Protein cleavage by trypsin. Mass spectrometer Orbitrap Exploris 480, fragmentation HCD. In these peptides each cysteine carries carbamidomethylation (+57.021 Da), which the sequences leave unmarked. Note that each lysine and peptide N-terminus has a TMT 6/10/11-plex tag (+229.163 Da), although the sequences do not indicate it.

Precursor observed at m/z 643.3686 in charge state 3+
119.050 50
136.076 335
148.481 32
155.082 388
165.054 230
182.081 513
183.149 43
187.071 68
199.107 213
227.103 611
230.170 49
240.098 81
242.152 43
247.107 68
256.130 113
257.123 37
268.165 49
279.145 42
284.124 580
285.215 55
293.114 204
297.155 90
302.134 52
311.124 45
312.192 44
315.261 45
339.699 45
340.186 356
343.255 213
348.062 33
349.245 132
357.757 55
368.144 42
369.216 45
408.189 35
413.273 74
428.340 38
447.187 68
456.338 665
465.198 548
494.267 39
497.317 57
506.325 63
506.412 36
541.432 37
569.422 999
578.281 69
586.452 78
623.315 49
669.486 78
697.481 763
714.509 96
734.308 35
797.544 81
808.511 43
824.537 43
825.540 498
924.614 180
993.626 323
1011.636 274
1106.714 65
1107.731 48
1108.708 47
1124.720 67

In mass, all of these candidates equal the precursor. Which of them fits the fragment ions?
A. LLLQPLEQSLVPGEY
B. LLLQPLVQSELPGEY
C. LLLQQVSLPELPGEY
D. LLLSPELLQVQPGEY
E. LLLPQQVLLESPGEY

The answer is C. Count the b and y ions that match: 8 for A, 9 for B, 13 for C, 8 for D and 7 for E.

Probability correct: 99%
Labelled peaks: 136.08 = Y immonium, 155.08 = internal-PG, 182.08 = y1, 187.07 = internal-GE, 199.11 = internal-PE-CO, 227.10 = internal-PE, 230.17 = cleaved tag, 242.15 = internal-LQ, 257.12 = internal-QQ, 268.17 = internal-LPG, 284.12 = internal-PGE, 293.11 = y2-H2O, 311.12 = y2, 315.26 = a1, 340.19 = internal-LPE, 343.26 = b1, 368.14 = y3, 428.34 = a2, 447.19 = y4-H2O, 456.34 = b2, 465.20 = y4, 541.43 = a3, 569.42 = b3, 578.28 = y5, 669.49 = a4, 697.48 = b4, 797.54 = a5, 808.51 = b5-NH3, 825.54 = b5, 924.61 = b6, 993.63 = b7-H2O, 1011.64 = b7, 1106.71 = b8-H2O, 1124.72 = b8